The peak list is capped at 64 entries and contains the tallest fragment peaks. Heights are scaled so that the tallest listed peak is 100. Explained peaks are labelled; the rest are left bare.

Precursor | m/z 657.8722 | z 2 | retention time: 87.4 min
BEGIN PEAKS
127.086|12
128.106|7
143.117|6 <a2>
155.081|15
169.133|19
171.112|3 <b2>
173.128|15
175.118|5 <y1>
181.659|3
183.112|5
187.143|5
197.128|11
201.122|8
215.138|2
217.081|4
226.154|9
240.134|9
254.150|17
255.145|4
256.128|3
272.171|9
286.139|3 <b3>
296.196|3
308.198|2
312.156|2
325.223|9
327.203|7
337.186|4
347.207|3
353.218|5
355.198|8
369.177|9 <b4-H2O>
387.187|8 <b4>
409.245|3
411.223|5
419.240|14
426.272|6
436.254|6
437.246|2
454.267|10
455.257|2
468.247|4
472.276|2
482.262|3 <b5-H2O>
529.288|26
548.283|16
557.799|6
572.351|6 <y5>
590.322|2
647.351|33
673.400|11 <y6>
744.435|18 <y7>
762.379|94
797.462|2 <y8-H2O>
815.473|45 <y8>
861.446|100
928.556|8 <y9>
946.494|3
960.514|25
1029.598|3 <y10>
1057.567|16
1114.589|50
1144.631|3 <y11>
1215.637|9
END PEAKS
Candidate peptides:
- GLDTIAATGNILR (confident, 99%)
Modifications: none; Formula: C56H99N17O19; Mass error: -0.4 ppm; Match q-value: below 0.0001; Source protein: Isocitrate dehydrogenase [NADP] 2 (icd-2, O53611); Position in protein: 538-550
Likely co-fragmented peptide: VTGPVVDVEFPR (2+), giving b2 201.12, y2 272.17, b4 355.20, y3 419.24, b5 454.27, y4 548.28, y5 647.35, y6 762.38, y7 861.45, y8 960.51, y9 1057.57, y10 1114.59, y11 1215.64

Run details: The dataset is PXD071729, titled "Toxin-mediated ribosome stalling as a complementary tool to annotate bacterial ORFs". The sample is from Mycobacterium tuberculosis H37Rv. Proteolysis was carried out with trypsin. Measurements were performed with Orbitrap Eclipse as the instrument.